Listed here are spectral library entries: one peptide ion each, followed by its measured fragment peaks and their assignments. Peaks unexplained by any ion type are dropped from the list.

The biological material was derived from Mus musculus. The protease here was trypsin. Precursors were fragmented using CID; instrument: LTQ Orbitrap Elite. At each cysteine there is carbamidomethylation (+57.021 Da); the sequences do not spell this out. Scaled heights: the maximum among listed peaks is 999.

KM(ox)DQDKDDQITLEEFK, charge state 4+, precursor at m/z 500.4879
187.144 Th / 10 (internal-IT-CO), 215.139 Th / 13 (internal-IT),
294.182 Th / 61 (y_2), 333.179 Th / 76 (y_5++),
374.158 Th / 34 (b_9+++), 383.703 Th / 247 (y_6++),
391.168 Th / 14 (b_3), 411.853 Th / 99 (b_10+++),
423.225 Th / 36 (y_3), 440.247 Th / 29 (y_7++),
445.535 Th / 591 (b_11+++), 496.234 Th / 10 (p-NH3++++),
496.489 Th / 11 (p-NH3++++ M+1), 526.245 Th / 33 (b_13+++),
551.728 Th / 11 (b_9-H2O++), 552.272 Th / 282 (y_4),
560.733 Th / 999 (b_9++), 569.259 Th / 17 (b_14+++),
608.270 Th / 15 (b_10-H2O++), 608.766 Th / 27 (b_10-NH3++),
617.275 Th / 531 (b_10++), 634.254 Th / 11 (b_5),
658.794 Th / 141 (b_11-H2O++), 665.352 Th / 479 (y_5),
667.799 Th / 149 (b_11++), 715.335 Th / 10 (b_12-H2O++),
715.831 Th / 11 (b_12-NH3++), 724.342 Th / 29 (b_12++),
748.388 Th / 12 (y_6-H2O), 766.400 Th / 579 (y_6),
779.859 Th / 20 (b_13-H2O++), 844.377 Th / 11 (b_14-H2O++),
853.379 Th / 13 (b_14++), 879.486 Th / 14 (y_7)
ID confidence: 0.99

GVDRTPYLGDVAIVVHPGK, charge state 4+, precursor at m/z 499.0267
157.097 Th / 21 (b_2), 301.186 Th / 20 (y_3),
313.665 Th / 41 (b_6++), 375.235 Th / 27 (y_7++),
386.191 Th / 32 (b_7-H2O++), 395.198 Th / 151 (b_7++),
402.242 Th / 118 (y_12+++), 410.756 Th / 83 (y_8++),
442.734 Th / 61 (b_8-H2O++), 451.740 Th / 414 (b_8++),
460.289 Th / 46 (y_9++), 480.251 Th / 60 (b_9++),
488.944 Th / 79 (y_14+++), 489.279 Th / 91 (y_14+++ M+1),
517.803 Th / 98 (y_10++), 529.273 Th / 41 (b_5),
537.312 Th / 34 (y_5), 537.761 Th / 28 (b_10++),
546.314 Th / 770 (y_11++), 574.663 Th / 27 (y_16+++),
574.994 Th / 33 (y_16+++ M+1), 587.299 Th / 60 (b_11++),
602.855 Th / 283 (y_12++), 608.309 Th / 22 (b_6-H2O),
613.004 Th / 999 (y_17+++), 622.815 Th / 44 (b_12++),
636.382 Th / 49 (y_6), 679.353 Th / 21 (b_13++),
684.387 Th / 48 (y_13++), 732.910 Th / 39 (y_14++),
789.389 Th / 97 (b_7)
ID confidence: 0.99